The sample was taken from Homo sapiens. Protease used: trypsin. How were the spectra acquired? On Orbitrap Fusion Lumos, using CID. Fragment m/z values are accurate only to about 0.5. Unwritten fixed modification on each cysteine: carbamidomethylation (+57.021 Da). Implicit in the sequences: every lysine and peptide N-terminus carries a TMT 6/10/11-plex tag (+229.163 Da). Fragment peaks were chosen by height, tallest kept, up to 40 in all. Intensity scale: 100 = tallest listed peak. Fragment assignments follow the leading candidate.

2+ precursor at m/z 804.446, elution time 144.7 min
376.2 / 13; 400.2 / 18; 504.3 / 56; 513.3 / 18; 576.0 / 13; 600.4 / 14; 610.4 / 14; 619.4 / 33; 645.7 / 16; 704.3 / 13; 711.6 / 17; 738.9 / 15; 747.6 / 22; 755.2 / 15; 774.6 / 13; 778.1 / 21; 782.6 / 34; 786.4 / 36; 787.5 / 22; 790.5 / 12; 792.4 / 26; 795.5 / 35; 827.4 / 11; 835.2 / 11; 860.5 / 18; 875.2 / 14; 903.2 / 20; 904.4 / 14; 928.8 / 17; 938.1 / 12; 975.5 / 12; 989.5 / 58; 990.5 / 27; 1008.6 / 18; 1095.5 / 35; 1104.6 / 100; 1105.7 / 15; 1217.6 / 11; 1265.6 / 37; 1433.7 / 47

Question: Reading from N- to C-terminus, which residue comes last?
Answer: Arginine (R)

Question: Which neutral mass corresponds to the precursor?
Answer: 1606.877 Da, the result of (m/z minus 1.00728) times 2.

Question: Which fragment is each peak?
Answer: y4 504.3 | y5 619.4 | y8 1008.6 | y9 1095.5 | y11 1265.6 | b2 400.2 | b3 513.3 | b4 600.4 | b5 747.6 | b6 860.5 | b7 989.5 | b8 1104.6 | b9 1217.6 | b11 1433.7 | precursor-H2O^2 795.5 | b7 isotope 990.5 | b8 isotope 1105.7

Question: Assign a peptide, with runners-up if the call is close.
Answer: LGISFLEDLTDR, almost certain

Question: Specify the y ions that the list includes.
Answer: y4, y5, y8, y9 and y11.

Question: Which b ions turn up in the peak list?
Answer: b2, b3, b4, b5, b6, b7, b8, b9 and b11.

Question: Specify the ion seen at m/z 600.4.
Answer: The identity of the m/z 600.4 peak is b4: the first 4 residues (LGIS), charge 1+.

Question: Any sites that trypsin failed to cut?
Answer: No, none.